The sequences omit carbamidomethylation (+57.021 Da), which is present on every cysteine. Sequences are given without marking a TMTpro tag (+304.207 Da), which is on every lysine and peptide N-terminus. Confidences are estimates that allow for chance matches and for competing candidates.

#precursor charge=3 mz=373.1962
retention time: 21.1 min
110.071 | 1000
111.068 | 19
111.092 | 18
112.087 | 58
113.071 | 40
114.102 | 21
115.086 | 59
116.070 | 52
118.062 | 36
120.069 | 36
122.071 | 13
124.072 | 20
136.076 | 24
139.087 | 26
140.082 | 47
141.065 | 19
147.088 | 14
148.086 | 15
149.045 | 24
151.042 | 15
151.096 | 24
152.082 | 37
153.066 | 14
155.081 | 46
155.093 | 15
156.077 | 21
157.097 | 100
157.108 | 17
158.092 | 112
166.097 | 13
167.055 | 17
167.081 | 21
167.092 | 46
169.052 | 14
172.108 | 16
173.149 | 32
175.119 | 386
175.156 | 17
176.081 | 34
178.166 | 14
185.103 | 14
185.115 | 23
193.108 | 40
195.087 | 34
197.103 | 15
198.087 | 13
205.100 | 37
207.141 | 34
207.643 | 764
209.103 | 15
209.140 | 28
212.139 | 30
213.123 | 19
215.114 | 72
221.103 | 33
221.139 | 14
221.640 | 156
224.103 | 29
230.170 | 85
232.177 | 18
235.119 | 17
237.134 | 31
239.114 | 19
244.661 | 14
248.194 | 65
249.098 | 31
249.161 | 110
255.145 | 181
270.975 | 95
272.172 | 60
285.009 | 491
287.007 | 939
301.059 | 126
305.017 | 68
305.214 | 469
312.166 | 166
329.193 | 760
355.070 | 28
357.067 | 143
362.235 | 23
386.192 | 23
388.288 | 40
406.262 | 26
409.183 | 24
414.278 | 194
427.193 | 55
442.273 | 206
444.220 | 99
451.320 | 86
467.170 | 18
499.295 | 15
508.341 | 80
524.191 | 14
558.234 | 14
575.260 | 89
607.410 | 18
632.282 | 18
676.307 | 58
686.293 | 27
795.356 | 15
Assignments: 175.119: y1 +R | 272.172: y2 +P | 329.193: y3 +G | 444.220: y4 +D | 575.260: y5 +M | 676.307: y6 +T | 442.273: b1 +H | 221.640: b1++ | 157.108: y1-H2O | 158.092: y1-NH3 | 255.145: y2-NH3 | 312.166: y3-NH3 | 427.193: y4-NH3 | 558.234: y5-NH3 | 386.192: b4-H2O++ | 414.278: a1 | 110.071: immonium H | 112.087: immonium R-NH3 | 305.214: whole tag
Candidate sequences:
  HTMDGPR, 99%
Modifications: only the fixed ones | Molecular formula: C40[13C]7H77N13[15N]2O14S | Calculated monoisotopic mass: 1116.5671 Da | Precursor error: -0.3 ppm | Measured neutral mass: 1116.567 Da | Order not shown by the fragments: none

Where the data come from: Species: Mus musculus. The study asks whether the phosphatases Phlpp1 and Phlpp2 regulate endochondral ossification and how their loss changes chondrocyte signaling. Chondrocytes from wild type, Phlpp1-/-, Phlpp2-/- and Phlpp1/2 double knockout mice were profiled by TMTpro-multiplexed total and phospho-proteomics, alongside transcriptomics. Sample conditions: material: chondrocytes; extract: total protein (unenriched); fraction: 06. The proteins were cleaved with trypsin. The spectra were recorded on Orbitrap Fusion Lumos.